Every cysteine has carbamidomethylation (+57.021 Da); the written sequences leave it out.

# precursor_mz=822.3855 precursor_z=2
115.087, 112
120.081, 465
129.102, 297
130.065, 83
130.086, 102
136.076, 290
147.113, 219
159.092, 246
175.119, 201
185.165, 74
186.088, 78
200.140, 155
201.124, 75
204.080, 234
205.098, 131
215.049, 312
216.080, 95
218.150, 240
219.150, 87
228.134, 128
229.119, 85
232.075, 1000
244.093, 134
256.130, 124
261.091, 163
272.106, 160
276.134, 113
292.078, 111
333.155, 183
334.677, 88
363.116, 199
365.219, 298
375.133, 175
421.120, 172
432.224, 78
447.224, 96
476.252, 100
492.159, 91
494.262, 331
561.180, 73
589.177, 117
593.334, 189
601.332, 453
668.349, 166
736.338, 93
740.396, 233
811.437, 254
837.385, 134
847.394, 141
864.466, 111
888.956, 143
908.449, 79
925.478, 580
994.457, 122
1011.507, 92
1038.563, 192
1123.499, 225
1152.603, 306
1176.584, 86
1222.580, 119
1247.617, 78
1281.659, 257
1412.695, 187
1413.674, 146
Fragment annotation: y1 (147.11), y2 (218.15), y3 (365.22), y4 (494.26), y5 (593.33), y6 (740.40), y7 (811.44), y8 (925.48), y9 (1038.56), y10 (1152.60), y11 (1281.66), y12 (1412.70), b2 (232.08), b3 (363.12), b4 (492.16), y1-18 (129.10), y1-17 (130.09), y2-18 (200.14), y2-17 (201.12), y4-18 (476.25), y8-17 (908.45), b5-17 (589.18), a2 (204.08), internal NA (186.09), internal NI (228.13), internal VE (229.12), internal EN (244.09), internal ME (261.09), internal CM (292.08), internal NAF (333.16), internal MEN (375.13), internal CME (421.12), internal NAFV (432.22), internal AFVE (447.22), imm F (120.08)
Likeliest peptide: ACMENINAFVEFAK (99%)
Precursor error: +4.9 ppm
Share of listed intensity explained: 64%
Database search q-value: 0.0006
Observed mass: 1642.756 Da
Peptide ends: one end was not made by the enzyme
Order taken from the database: A1-C2

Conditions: enzyme=trypsin. Fragmented by HCD.